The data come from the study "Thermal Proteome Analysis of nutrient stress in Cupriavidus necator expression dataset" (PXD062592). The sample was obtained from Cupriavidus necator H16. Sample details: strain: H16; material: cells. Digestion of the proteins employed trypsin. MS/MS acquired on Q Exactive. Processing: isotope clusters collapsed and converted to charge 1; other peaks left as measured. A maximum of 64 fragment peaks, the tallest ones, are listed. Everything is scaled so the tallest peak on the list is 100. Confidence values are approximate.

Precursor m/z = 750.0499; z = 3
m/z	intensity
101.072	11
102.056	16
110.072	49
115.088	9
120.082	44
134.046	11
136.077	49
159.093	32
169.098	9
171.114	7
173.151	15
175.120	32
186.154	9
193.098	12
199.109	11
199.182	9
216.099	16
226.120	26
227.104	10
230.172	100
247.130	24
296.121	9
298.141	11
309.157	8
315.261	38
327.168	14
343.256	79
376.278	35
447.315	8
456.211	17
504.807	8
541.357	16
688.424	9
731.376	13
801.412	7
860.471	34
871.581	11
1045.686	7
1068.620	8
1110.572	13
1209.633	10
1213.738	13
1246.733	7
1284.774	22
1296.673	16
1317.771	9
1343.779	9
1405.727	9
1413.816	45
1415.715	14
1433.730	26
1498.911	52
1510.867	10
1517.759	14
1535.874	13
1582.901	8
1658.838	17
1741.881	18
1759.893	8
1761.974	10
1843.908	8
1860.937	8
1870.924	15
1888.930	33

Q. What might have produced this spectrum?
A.
#1 [+229.1629]-IPTFGDYSVSHPQTELLD: 0.99

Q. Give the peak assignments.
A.
- y1, 134.046
- y2, 247.130
- b1, 343.256
- b3, 541.357
- b4, 688.424
- b6, 860.471
- b8, 1110.572
- b9, 1209.633
- b10, 1296.673
- b11, 1433.730
- b13, 1658.838
- b14, 1759.893
- b15, 1888.930
- b11-H2O, 1415.715
- b14-H2O, 1741.881
- b15-H2O, 1870.924
- a1, 315.261
- a11, 1405.727
- a15, 1860.937
- internal PT-CO, 171.114
- internal PT, 199.109
- internal PQ, 226.120
- internal PQT-H2O, 309.157
- internal PQT, 327.168
- internal PQTE, 456.211
- imm. Q, 101.072
- imm. E, 102.056
- imm. H, 110.072
- imm. F, 120.082
- imm. Y, 136.077
- intact tag, 230.172

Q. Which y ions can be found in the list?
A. y1 and y2.

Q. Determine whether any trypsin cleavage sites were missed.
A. It has none.

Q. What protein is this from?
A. Beta protein (H16_A0011, Q0KFQ8), residues 291 to 308.

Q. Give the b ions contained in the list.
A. b1, b3, b4, b6, b8, b9, b10, b11, b13, b14 and b15.